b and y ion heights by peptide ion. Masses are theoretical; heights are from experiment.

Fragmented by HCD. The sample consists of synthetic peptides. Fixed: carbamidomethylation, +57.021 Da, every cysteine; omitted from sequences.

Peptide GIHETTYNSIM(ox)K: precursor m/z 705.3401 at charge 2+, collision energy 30
BEGIN PEAKS
mz:147.113 int:290 id:y1+
mz:294.148 int:519 id:y2+
mz:308.172 int:709 id:b3+
mz:407.232 int:70 id:y3+
mz:437.214 int:350 id:b4+
mz:458.712 int:50 id:b8++
mz:494.264 int:130 id:y4+
mz:502.228 int:50 id:b9++
mz:538.262 int:200 id:b5+
mz:608.307 int:60 id:y5+
mz:620.287 int:999 id:y10++
mz:639.310 int:110 id:b6+
mz:771.371 int:90 id:y6+
mz:802.373 int:60 id:b7+
mz:872.418 int:160 id:y7+
mz:916.416 int:70 id:b8+
mz:973.466 int:470 id:y8+
mz:1003.448 int:150 id:b9+
mz:1102.509 int:330 id:y9+
mz:1116.532 int:70 id:b10+
mz:1263.567 int:60 id:b11+
END PEAKS

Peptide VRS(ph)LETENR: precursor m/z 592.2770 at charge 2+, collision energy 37
BEGIN PEAKS
mz:175.119 int:440 id:y1+
mz:256.177 int:340 id:b2+
mz:289.162 int:999 id:y2+
mz:418.204 int:90 id:y3+
mz:423.175 int:90 id:b3+
mz:519.252 int:490 id:y4+
mz:542.743 int:50 id:y8++
mz:648.295 int:300 id:y5+
mz:665.302 int:120 id:b5+
mz:761.379 int:410 id:y6+
mz:766.349 int:20 id:b6+
mz:895.392 int:60 id:b7+
mz:1009.435 int:40 id:b8+
END PEAKS

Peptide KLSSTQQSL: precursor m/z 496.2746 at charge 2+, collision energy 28
BEGIN PEAKS
mz:132.102 int:579 id:y1+
mz:219.134 int:999 id:y2+
mz:242.186 int:120 id:b2+
mz:323.182 int:180 id:b6++
mz:329.218 int:130 id:b3+
mz:347.193 int:130 id:y3+
mz:387.211 int:190 id:b7++
mz:416.250 int:60 id:b4+
mz:430.727 int:240 id:b8++
mz:517.298 int:190 id:b5+
mz:645.357 int:569 id:b6+
mz:750.363 int:30 id:y7+
mz:773.415 int:719 id:b7+
mz:860.447 int:360 id:b8+
END PEAKS

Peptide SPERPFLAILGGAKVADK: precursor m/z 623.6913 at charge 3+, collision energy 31
BEGIN PEAKS
mz:147.113 int:170 id:y1+
mz:185.092 int:20 id:b2+
mz:262.140 int:50 id:y2+
mz:333.177 int:50 id:y3+
mz:344.703 int:70 id:y7++
mz:357.682 int:40 id:b6++
mz:373.214 int:260 id:y8++
mz:414.224 int:170 id:b7++
mz:429.756 int:460 id:y9++
mz:432.245 int:90 id:y4+
mz:449.743 int:729 id:b8++
mz:470.236 int:50 id:b4+
mz:486.298 int:100 id:y10++
mz:506.285 int:290 id:b9++
mz:521.816 int:40 id:y11++
mz:560.340 int:50 id:y5+
mz:562.827 int:60 id:b10++
mz:591.338 int:30 id:b11++
mz:631.377 int:40 id:y6+
mz:655.367 int:20 id:b13++
mz:688.399 int:180 id:y7+
mz:714.357 int:80 id:b6+
mz:745.420 int:999 id:y8+
mz:768.948 int:30 id:b15++
mz:778.470 int:10 id:y15++
mz:804.467 int:20 id:b16++
mz:827.441 int:130 id:b7+
mz:842.991 int:20 id:y16++
mz:858.504 int:460 id:y9+
mz:861.981 int:100 id:b17++
mz:898.478 int:729 id:b8+
mz:971.588 int:70 id:y10+
mz:1011.562 int:430 id:b9+
mz:1042.625 int:30 id:y11+
mz:1124.646 int:40 id:b10+
mz:1181.668 int:10 id:b11+
mz:1309.726 int:10 id:b13+
END PEAKS

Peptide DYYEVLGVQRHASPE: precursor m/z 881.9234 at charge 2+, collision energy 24
BEGIN PEAKS
mz:245.113 int:424 id:y2+
mz:279.098 int:76 id:b2+
mz:332.145 int:166 id:y3+
mz:442.161 int:91 id:b3+
mz:540.241 int:61 id:y5+
mz:547.291 int:45 id:y10++
mz:571.203 int:288 id:b4+
mz:596.825 int:61 id:y11++
mz:661.347 int:76 id:y12++
mz:670.272 int:166 id:b5+
mz:680.836 int:121 id:b11++
mz:696.342 int:91 id:y6+
mz:716.354 int:363 id:b12++
mz:742.878 int:91 id:y13++
mz:759.870 int:999 id:b13++
mz:783.356 int:76 id:b6+
mz:808.397 int:61 id:b14++
mz:824.401 int:242 id:y7+
mz:840.377 int:61 id:b7+
mz:923.469 int:61 id:y8+
mz:939.446 int:45 id:b8+
mz:980.491 int:439 id:y9+
mz:1093.575 int:257 id:y10+
mz:1192.643 int:61 id:y11+
mz:1223.605 int:45 id:b10+
mz:1321.686 int:30 id:y12+
mz:1360.664 int:15 id:b11+
mz:1431.702 int:61 id:b12+
mz:1518.734 int:61 id:b13+
END PEAKS

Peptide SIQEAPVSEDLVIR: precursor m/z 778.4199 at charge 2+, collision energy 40
BEGIN PEAKS
mz:175.119 int:290 id:y1+
mz:201.123 int:190 id:b2+
mz:288.203 int:80 id:y2+
mz:329.182 int:150 id:b3+
mz:387.271 int:70 id:y3+
mz:458.225 int:70 id:b4+
mz:500.355 int:519 id:y4+
mz:615.382 int:140 id:y5+
mz:744.425 int:50 id:y6+
mz:831.457 int:240 id:y7+
mz:930.525 int:100 id:y8+
mz:1027.578 int:999 id:y9+
mz:1098.615 int:250 id:y10+
mz:1227.658 int:140 id:y11+
mz:1355.717 int:30 id:y12+
END PEAKS

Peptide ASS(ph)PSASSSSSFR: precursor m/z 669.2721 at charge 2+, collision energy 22
BEGIN PEAKS
mz:159.076 int:70 id:b2+
mz:175.119 int:40 id:y1+
mz:322.187 int:50 id:y2+
mz:326.075 int:569 id:b3+
mz:409.219 int:80 id:y3+
mz:496.251 int:110 id:y4+
mz:506.738 int:649 id:y10++
mz:510.160 int:60 id:b5+
mz:581.197 int:80 id:b6+
mz:583.283 int:250 id:y5+
mz:590.238 int:370 id:y11++
mz:633.754 int:110 id:y12++
mz:668.229 int:50 id:b7+
mz:670.315 int:430 id:y6+
mz:757.348 int:919 id:y7+
mz:828.385 int:390 id:y8+
mz:915.417 int:130 id:y9+
mz:1012.469 int:999 id:y10+
END PEAKS

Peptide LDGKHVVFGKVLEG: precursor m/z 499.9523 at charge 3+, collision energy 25
BEGIN PEAKS
mz:205.082 int:62 id:y2+
mz:229.118 int:312 id:b2+
mz:325.685 int:312 id:b6++
mz:375.213 int:999 id:y7++
mz:424.747 int:125 id:y8++
mz:448.753 int:187 id:b8++
mz:542.811 int:125 id:y10++
mz:551.294 int:187 id:b5+
mz:590.846 int:125 id:b11++
mz:602.351 int:312 id:y6+
mz:635.369 int:687 id:y12++
mz:647.388 int:187 id:b12++
mz:650.362 int:375 id:b6+
mz:692.883 int:999 id:y13++
mz:711.909 int:62 id:b13++
mz:749.430 int:999 id:b7+
mz:848.488 int:187 id:y8+
END PEAKS

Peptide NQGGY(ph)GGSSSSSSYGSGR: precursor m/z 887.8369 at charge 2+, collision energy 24
BEGIN PEAKS
mz:175.119 int:30 id:y1+
mz:232.140 int:120 id:y2+
mz:243.109 int:470 id:b2+
mz:300.130 int:110 id:b3+
mz:319.172 int:110 id:y3+
mz:357.152 int:90 id:b4+
mz:376.194 int:410 id:y4+
mz:539.257 int:250 id:y5+
mz:600.181 int:270 id:b5+
mz:626.289 int:170 id:y6+
mz:657.203 int:30 id:b6+
mz:713.321 int:190 id:y7+
mz:714.224 int:80 id:b7+
mz:738.275 int:70 id:y15++
mz:766.786 int:659 id:y16++
mz:800.353 int:220 id:y8+
mz:801.256 int:30 id:b8+
mz:830.815 int:280 id:y17++
mz:887.385 int:999 id:y9+
mz:974.417 int:250 id:y10+
mz:1061.449 int:170 id:y11+
mz:1118.471 int:150 id:y12+
mz:1175.492 int:500 id:y13+
mz:1236.417 int:20 id:b13+
mz:1399.480 int:40 id:b14+
mz:1418.522 int:110 id:y14+
mz:1475.543 int:130 id:y15+
mz:1532.565 int:440 id:y16+
mz:1543.533 int:30 id:b16+
END PEAKS

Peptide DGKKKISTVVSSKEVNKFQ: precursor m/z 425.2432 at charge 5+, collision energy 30
BEGIN PEAKS
mz:147.076 int:310 id:y1+
mz:173.056 int:20 id:b2+
mz:286.840 int:10 id:b8+++
mz:294.145 int:170 id:y2+
mz:301.151 int:10 id:b3+
mz:335.716 int:30 id:b6++
mz:379.232 int:30 id:b7++
mz:422.240 int:60 id:y3+
mz:429.246 int:30 id:b4+
mz:429.756 int:310 id:b8++
mz:446.748 int:250 id:y7++
mz:479.290 int:999 id:b9++
mz:490.264 int:210 id:y8++
mz:528.824 int:40 id:b10++
mz:529.642 int:20 id:b15+++
mz:533.780 int:919 id:y9++
mz:536.283 int:160 id:y4+
mz:557.341 int:30 id:b5+
mz:583.314 int:240 id:y10++
mz:635.351 int:140 id:y5+
mz:670.425 int:40 id:b6+
mz:757.457 int:40 id:b7+
mz:764.394 int:170 id:y6+
mz:858.504 int:20 id:b8+
mz:892.489 int:40 id:y7+
END PEAKS